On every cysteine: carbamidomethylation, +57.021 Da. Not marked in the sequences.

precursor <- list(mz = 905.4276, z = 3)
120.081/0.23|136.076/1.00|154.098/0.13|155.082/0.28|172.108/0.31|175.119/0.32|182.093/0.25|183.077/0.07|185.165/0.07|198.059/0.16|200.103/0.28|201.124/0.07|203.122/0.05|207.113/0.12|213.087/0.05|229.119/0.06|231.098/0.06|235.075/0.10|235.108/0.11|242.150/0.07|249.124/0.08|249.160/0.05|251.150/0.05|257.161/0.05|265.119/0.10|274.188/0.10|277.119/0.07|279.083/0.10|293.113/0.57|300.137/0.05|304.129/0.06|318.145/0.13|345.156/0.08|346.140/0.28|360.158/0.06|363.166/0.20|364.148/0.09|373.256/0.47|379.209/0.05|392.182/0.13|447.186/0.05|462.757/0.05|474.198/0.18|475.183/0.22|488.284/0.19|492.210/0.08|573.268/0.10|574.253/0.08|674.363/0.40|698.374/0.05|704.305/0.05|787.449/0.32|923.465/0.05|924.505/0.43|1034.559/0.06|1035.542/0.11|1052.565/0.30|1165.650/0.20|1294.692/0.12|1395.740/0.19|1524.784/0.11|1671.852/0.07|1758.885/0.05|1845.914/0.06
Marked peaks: imm. F = 120.081; imm. Y = 136.076; a2 = 172.108; y1 = 175.119; b2-H2O = 182.093; b2-NH3 = 183.077; b2 = 200.103; int(EV-CO) = 201.124; int(AY-CO) = 207.113; int(ET-H2O) = 213.087; int(EV) = 229.119; int(ET) = 231.098; int(M(+15.99)S) = 235.075; int(AY) = 235.108; int(IQ) = 242.150; int(FE-CO) = 249.124; int(HL) = 251.150; y2-NH3 = 257.161; int(YE-CO) = 265.119; y2 = 274.188; int(FE) = 277.119; int(MM(+15.99)) = 279.083; int(YE) = 293.113; b3-H2O = 345.156; b3-NH3 = 346.140; int(EVM) = 360.158; b3 = 363.166; int(AYE) = 364.148; y3 = 373.256; int(IQH) = 379.209; int(YEV) = 392.182; y7²⁺ = 462.757; b4-H2O = 474.198; b4-NH3 = 475.183; y4 = 488.284; b4 = 492.210; b5-H2O = 573.268; b5-NH3 = 574.253; y5 = 674.363; y11²⁺ = 698.374; b6-H2O = 704.305; y6 = 787.449; y15²⁺ = 923.465; y7 = 924.505; y8-H2O = 1034.559; y8-NH3 = 1035.542; y8 = 1052.565; y9 = 1165.650; y10 = 1294.692; y11 = 1395.740; y12 = 1524.784; y13 = 1671.852; y14 = 1758.885; y15 = 1845.914
Assignment: QAYEVMM(+15.99)SSFETEIQHLWDVVR (confidence 90%) or QAYEVM(+15.99)MSSFETEIQHLWDVVR (confidence 10%)
The fragments leave the site open.
Formula: C120H180N30O38S2; Calculated mass: 2713.2516 Da; Matched intensity: 90%; Protein match: Cytoplasmic filament protein A (cfpA, Q73PF7)

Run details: The sample material stems from Treponema denticola ATCC 35405. The peptides come from proteins digested with trypsin. MS2 spectra: HCD, acquired on Q Exactive.